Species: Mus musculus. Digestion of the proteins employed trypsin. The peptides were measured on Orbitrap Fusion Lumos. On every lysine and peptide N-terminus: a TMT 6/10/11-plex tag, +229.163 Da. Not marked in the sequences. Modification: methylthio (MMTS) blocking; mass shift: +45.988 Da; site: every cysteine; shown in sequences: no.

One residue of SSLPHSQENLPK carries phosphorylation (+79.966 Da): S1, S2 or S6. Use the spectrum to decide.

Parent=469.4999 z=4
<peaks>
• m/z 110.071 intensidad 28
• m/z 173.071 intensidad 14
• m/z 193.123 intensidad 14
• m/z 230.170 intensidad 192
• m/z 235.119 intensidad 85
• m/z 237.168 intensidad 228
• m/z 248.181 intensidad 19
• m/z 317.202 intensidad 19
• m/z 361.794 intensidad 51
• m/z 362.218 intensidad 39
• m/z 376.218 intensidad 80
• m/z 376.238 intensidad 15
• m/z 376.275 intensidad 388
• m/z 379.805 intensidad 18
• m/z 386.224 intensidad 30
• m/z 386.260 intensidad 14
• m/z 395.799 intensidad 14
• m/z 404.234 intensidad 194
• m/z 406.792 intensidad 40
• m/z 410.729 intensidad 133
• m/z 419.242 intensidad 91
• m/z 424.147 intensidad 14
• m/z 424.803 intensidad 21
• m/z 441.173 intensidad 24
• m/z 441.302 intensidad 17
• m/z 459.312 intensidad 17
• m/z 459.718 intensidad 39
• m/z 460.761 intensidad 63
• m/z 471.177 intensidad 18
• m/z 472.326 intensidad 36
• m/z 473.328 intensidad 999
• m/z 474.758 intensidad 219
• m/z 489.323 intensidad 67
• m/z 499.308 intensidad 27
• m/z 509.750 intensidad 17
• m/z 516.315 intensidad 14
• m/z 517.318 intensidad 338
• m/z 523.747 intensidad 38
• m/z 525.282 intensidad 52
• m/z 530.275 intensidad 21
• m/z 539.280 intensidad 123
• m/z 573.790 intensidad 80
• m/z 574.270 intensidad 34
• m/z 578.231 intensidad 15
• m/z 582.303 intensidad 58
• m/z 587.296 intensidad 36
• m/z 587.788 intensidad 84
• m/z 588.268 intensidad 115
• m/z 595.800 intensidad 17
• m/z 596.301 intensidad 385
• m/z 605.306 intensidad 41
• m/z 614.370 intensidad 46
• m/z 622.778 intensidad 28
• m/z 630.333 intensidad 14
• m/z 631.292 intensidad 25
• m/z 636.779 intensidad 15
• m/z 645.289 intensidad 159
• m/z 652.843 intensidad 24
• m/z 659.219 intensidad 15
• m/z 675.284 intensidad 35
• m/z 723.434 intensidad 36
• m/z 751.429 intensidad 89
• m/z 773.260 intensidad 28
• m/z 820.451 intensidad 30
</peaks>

Fits S6, not S2: b2 at 404.234, b3 at 517.318 and b5 at 751.429. Compatible with b2 at 404.234, b3 at 517.318 and b5 at 751.429: S6. Not compatible: S1. Answer: S6 (SSLPHS[+79.9663]QENLPK).

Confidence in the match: 99%
Explained peaks: 110.071 (imm H), 230.170 (whole tag), 235.119 (internal-PH), 237.168 (y2^2), 317.202 (b1), 376.218 (b5^2), 376.238 (a2), 376.275 (y1), 386.224 (b2-H2O), 404.234 (b2), 410.729 (b6-H3PO4^2), 459.718 (b6^2), 473.328 (y2), 474.758 (b7-H3PO4^2), 489.323 (a3), 499.308 (b3-H2O), 517.318 (b3), 523.747 (b7^2), 539.280 (b8-H3PO4^2), 588.268 (b8^2), 596.301 (b9-H3PO4^2), 614.370 (b4), 636.779 (b9-NH3^2), 645.289 (b9^2), 652.843 (b10-H3PO4^2), 659.219 (internal-PHS[+79.9663]QE), 723.434 (a5), 751.429 (b5), 773.260 (internal-PHS[+79.9663]QEN), 820.451 (b6-H3PO4)